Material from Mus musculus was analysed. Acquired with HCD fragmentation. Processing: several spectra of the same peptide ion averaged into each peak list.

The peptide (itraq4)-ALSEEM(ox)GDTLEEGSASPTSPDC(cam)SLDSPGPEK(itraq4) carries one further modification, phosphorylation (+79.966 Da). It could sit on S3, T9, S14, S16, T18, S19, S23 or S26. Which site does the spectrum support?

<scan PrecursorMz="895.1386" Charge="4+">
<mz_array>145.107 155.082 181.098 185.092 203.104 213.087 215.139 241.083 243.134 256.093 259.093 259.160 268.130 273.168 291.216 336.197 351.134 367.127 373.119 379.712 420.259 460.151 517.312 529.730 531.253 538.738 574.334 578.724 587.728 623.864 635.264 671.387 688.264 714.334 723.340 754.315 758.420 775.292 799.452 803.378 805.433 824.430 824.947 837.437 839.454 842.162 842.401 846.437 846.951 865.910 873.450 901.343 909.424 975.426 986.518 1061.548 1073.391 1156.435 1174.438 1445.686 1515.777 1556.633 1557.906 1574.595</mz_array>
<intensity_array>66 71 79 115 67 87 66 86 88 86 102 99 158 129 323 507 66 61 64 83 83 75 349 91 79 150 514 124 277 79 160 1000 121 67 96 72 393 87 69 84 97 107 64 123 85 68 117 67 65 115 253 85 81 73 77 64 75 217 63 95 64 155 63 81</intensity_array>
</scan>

The modification is placed on S3, which gives (itraq4)-ALS(ph)EEM(ox)GDTLEEGSASPTSPDC(cam)SLDSPGPEK(itraq4). There is a fit between b5 at 754.315, b6 at 901.343 and b8 at 1073.391 and S3, and none between b5 at 754.315, b6 at 901.343 and b8 at 1073.391 and T9. ion(s): b5 at 754.315, b6 at 901.343 and b8 at 1073.391 | fits: S3 | does not fit: S14. b6 at 901.343, y16++ at 909.424 and b8 at 1073.391 can be explained by S3 but not by S16.

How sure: very strong
Fragment annotation: y5 = 671.387 | y4 = 574.334 | y5++ = 336.197 | y6 = 758.420 | y3 = 517.312 | y1 = 291.216 | y7 = 873.450 | b9-H2O = 1156.435 | int PDC(cam)SLD = 688.264 | y15++ = 865.910 | int SP = 185.092 | int EE = 259.093 | y3++ = 259.160 | y12++ = 723.340 | y12 = 1445.686 | int LE = 243.134 | int PD = 213.087 | int EE-H2O = 241.083 | b6 = 901.343 | b6-H3PO4 = 803.378 | y2 = 420.259 | y6++ = 379.712 | y16++ = 909.424 | y8 = 986.518 | b8 = 1073.391 | int SPDC(cam) = 460.151 | b8-H3PO4 = 975.426 | b5 = 754.315 | int PG = 155.082 | y12-H2O++ = 714.334 | whole tag = 145.107 | int TL = 215.139 | int PDC(cam) = 373.119 | b9 = 1174.438